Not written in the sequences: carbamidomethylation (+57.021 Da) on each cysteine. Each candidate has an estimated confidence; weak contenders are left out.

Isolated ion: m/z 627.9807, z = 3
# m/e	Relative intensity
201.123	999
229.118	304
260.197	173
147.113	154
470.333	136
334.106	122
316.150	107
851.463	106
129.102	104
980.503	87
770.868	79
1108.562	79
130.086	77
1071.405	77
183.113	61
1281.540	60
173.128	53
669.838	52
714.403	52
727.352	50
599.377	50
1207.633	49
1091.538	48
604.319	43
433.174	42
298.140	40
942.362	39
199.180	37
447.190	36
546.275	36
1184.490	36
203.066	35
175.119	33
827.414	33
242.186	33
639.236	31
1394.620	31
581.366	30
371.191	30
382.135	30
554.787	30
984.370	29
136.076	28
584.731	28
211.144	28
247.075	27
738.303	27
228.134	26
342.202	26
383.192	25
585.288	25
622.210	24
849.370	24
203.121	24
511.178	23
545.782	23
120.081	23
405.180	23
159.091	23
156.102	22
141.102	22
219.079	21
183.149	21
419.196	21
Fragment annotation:
147.11 y1 +K
260.20 y2 +L
470.33 y4 +PI
599.38 y5 +E
714.40 y6 +D
851.46 y7 +H
980.50 y8 +E
1108.56 y9 +Q
554.79 y9 2+
1207.63 y10 +V
604.32 y10 2+
669.84 y11 2+ +M
727.35 y12 2+ +D
770.87 y13 2+ +S
827.41 y14 2+ +L
229.12 b2 +DL
342.20 b3 +L
129.10 y1-H2O
130.09 y1-NH3
242.19 y2-H2O
581.37 y5-H2O
1091.54 y9-NH3
545.78 y9-H2O 2+
546.28 y9-NH3 2+
201.12 a2
183.15 int. PI-CO
203.07 int. SD
211.14 int. PI
219.08 int. DM-CO
228.13 int. VQ
247.08 int. DM
298.14 int. LSD-H2O
316.15 int. LSD
334.11 int. SDM
382.14 int. EHD
433.17 int. SDMV
447.19 int. LSDM
511.18 int. EHDE
Call: DLLSDMVQEHDEPILK - 0.99
Mods: none
Monoisotopic mass: 1880.9190 Da
Protein: Nucleosome assembly protein 1-like 1 (NAP1L1, P55209)
Protein's organism: Homo sapiens
Precursor neutral mass: 1880.920 Da
Stretches of unproven order: D1-L2, P13-I14

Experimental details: Taxon: Homo sapiens. The fragmentation method was HCD.